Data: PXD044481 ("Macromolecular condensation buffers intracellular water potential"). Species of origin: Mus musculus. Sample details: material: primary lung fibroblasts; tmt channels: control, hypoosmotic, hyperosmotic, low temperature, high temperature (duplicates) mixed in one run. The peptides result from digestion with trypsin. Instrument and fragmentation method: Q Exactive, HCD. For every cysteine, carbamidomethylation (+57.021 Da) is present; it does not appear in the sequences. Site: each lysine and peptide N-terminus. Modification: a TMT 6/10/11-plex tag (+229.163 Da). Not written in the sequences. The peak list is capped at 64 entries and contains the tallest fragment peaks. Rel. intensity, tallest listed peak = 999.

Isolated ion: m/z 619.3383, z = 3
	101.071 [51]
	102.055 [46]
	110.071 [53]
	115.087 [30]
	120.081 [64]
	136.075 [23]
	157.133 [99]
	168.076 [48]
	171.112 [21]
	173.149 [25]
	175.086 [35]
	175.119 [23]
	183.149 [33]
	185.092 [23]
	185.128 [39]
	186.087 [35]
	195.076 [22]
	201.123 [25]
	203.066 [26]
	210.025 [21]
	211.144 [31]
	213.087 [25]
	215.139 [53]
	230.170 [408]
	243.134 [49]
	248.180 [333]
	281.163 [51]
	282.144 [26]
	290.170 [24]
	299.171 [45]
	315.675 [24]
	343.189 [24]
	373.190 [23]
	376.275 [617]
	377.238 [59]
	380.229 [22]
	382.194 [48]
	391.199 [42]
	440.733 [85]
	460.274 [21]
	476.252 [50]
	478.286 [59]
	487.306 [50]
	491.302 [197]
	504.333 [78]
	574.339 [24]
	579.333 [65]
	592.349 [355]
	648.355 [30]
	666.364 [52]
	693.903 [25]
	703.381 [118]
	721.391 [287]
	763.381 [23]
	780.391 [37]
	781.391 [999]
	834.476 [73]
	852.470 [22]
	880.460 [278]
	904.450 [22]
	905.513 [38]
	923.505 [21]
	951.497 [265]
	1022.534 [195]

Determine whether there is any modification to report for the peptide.
No modification to report.

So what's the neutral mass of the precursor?
1854.993 Da [(m/z − 1.00728) × 3].

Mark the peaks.
376.275 is y1 +K, 491.302 is y2 +D, 592.349 is y3 +T, 721.391 is y4 +E, 834.476 is y5 +I, 905.513 is y6 +A, 377.238 is b1 +F, 478.286 is b2 +T, 579.333 is b3 +T, 666.364 is b4 +S, 781.391 is b5 +D, 880.460 is b6 +V, 951.497 is b7 +A, 1022.534 is b8 +A, 574.339 is y3-H2O, 703.381 is y4-H2O, 460.274 is b2-H2O, 648.355 is b4-H2O, 763.381 is b5-H2O, 852.470 is a6, 923.505 is a7, 157.133 is internal-AI-CO, 171.112 is internal-VA, 185.128 is internal-AI, 203.066 is internal-SD, 215.139 is internal-IE-CO, 243.134 is internal-IE, 102.055 is immonium E, 120.081 is immonium F, 230.170 is tag ion

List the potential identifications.
FTTSDVAAIETDK (confidence 0.99)

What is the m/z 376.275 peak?
What appears at m/z 376.275 is y1, namely the last residue (K), charge 1+.

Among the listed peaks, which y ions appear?
y1, y2, y3, y4, y5 and y6.

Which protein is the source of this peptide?
Hexokinase-1 (Hk1, P17710), residues 390 to 402.